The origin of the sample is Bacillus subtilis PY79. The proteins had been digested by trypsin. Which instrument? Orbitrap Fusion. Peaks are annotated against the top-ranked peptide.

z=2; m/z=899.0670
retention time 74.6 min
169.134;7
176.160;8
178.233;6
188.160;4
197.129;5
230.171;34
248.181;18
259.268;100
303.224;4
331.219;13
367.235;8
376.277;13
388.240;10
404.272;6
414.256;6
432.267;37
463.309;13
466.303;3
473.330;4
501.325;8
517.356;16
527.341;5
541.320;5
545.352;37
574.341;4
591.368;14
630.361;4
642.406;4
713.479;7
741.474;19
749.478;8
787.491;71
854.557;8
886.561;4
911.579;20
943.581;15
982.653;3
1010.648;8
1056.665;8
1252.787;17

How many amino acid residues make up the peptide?
Its length is 13 residues.

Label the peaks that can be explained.
internal-PV-CO at 169.134; internal-PV at 197.129; tag ion at 230.171; a1 at 303.224; b1 at 331.219; internal-PVIG at 367.235; y1 at 376.277; a2 at 404.272; b2-H2O at 414.256; b2 at 432.267; y2 at 463.309; internal-PVIGV at 466.303; a3 at 517.356; b3-H2O at 527.341; b3 at 545.352; y3-NH3 at 574.341; y3 at 591.368; b4 at 642.406; a5 at 713.479; b5 at 741.474; y5 at 787.491; b6 at 854.557; y6 at 886.561; b7 at 911.579; y7 at 943.581; a8 at 982.653; b8 at 1010.648; y8 at 1056.665; y10 at 1252.787

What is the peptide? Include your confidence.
{"[TMT6plex]-TTLPVIGVPVQSK[TMT6plex]": 0.99}